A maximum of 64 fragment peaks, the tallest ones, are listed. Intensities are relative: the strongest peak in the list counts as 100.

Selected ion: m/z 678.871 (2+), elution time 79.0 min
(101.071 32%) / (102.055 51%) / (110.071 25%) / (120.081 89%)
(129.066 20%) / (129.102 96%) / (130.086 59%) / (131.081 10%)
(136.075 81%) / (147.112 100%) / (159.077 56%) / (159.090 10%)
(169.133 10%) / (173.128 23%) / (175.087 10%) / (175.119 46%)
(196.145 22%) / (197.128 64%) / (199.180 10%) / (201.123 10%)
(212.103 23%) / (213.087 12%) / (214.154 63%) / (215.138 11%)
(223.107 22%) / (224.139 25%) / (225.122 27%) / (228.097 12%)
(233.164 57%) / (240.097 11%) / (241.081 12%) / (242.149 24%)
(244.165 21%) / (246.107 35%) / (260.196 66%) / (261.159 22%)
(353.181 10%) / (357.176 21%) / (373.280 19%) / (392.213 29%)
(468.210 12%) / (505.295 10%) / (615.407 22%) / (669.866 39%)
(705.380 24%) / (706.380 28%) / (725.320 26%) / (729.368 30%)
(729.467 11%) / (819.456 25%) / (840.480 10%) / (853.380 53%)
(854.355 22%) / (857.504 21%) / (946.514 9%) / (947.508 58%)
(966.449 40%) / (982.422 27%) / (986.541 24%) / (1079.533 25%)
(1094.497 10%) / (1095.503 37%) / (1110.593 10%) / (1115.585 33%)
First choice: QLEEQNELIIK
Posterior probability: 0.99
Close rivals: none close
PTMs: none | Elemental formula: C59H101N15O21 | Explained intensity: 42% | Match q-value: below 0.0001 | Measured neutral mass: 1355.727 Da
Labelled peaks:
* 101.07 = a1+
* 102.06 = E immonium
* 129.10 = y1-H2O+
* 130.09 = y1-NH3+
* 147.11 = y1+
* 214.15 = a2+
* 224.14 = b2-H2O+
* 225.12 = b2-NH3+
* 242.15 = b2+
* 260.20 = y2+
* 353.18 = b3-H2O+
* 357.18 = int. NEL
* 373.28 = y3+
* 615.41 = y5+
* 669.87 = prec-H2O++
* 840.48 = y7-NH3+
* 854.36 = b7-NH3+
* 857.50 = y7+
* 966.45 = b8-H2O+
* 986.54 = y8+
* 1079.53 = b9-H2O+
* 1115.59 = y9+

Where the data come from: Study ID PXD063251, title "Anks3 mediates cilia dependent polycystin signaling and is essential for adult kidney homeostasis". organism=Mus musculus. Experimental condition: strain: Pkd1 flox/flox; Pax8rtTA; TetOCre; material: primary kidney cell culture; extract: anti-Anks3 immunoprecipitate, 75 kDa gel band. The peptides come from proteins digested with trypsin. The mass spectrometer was Q Exactive Plus.